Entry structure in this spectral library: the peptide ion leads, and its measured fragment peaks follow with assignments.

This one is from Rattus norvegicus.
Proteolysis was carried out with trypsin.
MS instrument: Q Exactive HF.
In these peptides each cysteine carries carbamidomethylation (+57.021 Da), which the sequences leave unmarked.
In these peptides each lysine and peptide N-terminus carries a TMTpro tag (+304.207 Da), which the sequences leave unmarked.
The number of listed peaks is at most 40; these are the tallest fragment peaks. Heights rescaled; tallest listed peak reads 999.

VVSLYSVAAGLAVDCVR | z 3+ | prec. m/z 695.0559
120.08 (87)
136.08 (513) <imm. Y>
143.12 (44) <internal VA-CO>
159.09 (43)
159.11 (42)
171.11 (40) <internal VA>
175.12 (114) <y1>
233.09 (106)
242.15 (41) <internal VAA>
305.21 (51) <cleaved tag>
346.18 (51)
388.29 (41)
404.28 (103) <b1>
434.22 (220) <y3>
451.32 (220)
503.35 (134) <b2>
549.24 (129) <y4>
550.39 (71)
572.37 (196) <b3-H2O>
590.38 (408) <b3>
648.31 (272) <y5>
675.47 (42) <a4>
685.46 (248) <b4-H2O>
697.46 (53)
703.47 (770) <b4>
719.35 (458) <y6>
798.50 (46)
832.43 (183) <y7>
866.53 (325) <b5>
889.46 (742) <y8>
899.55 (37)
935.55 (999) <b6-H2O>
953.56 (425) <b6>
960.49 (478) <y9>
1031.53 (402) <y10>
1034.62 (244) <b7-H2O>
1052.63 (59) <b7>
1123.67 (105) <b8>
1130.60 (44) <y11>
1217.63 (65) <y12>
How sure: 0.99

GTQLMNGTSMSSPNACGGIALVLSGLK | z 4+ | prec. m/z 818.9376
283.14 (92) <internal PNA>
369.22 (78)
451.32 (663) <y1>
564.40 (287) <y2>
571.28 (89)
591.34 (463) <b3>
621.43 (679) <y3>
642.30 (73)
670.30 (89)
676.43 (68) <a4>
704.43 (999) <b4>
708.46 (751) <y4>
741.33 (137)
821.54 (533) <y5>
835.47 (697) <b5>
854.42 (121)
920.61 (212) <y6>
949.51 (312) <b6>
953.49 (96)
1006.53 (528) <b7>
1033.69 (130) <y7>
1089.56 (161) <b8-H2O>
1104.73 (176) <y8>
1107.58 (219) <b8>
1158.58 (246)
1176.60 (333) <b9-H2O>
1194.61 (104) <b9>
1307.64 (84) <b10-H2O>
1325.65 (96) <b10>
1481.70 (92) <b12-H2O>
1495.88 (86)
1499.72 (82) <b12>
1624.92 (126)
1738.01 (111)
1763.83 (121) <b15-H2O>
1774.02 (99) <y15>
1866.06 (70)
1997.11 (78)
2020.89 (67)
2037.90 (89) <b18-H2O>
How sure: 0.99

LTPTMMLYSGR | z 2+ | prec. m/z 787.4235
110.07 (154)
120.08 (273)
136.08 (185) <imm. Y>
175.12 (230) <y1>
230.17 (134)
250.12 (69)
305.21 (152) <cleaved tag>
323.23 (197)
390.30 (89) <a1>
418.30 (229) <b1>
440.28 (57)
451.32 (210)
519.35 (112) <b2>
564.40 (89)
661.38 (210)
707.44 (55)
732.42 (311)
768.44 (96)
789.42 (86)
806.51 (69)
831.49 (99)
848.49 (103) <b5>
890.47 (85)
979.53 (97) <b6>
1055.50 (286) <y9>
1061.58 (57)
1112.52 (65)
1156.55 (181) <y10>
1344.67 (63)
1368.68 (77)
1373.69 (116)
1381.66 (57)
1395.68 (77)
1399.69 (184)
1412.69 (855)
1417.71 (999)
1442.70 (61)
1555.83 (59)
1573.84 (944) <precursor>
1573.94 (397)
How sure: 0.99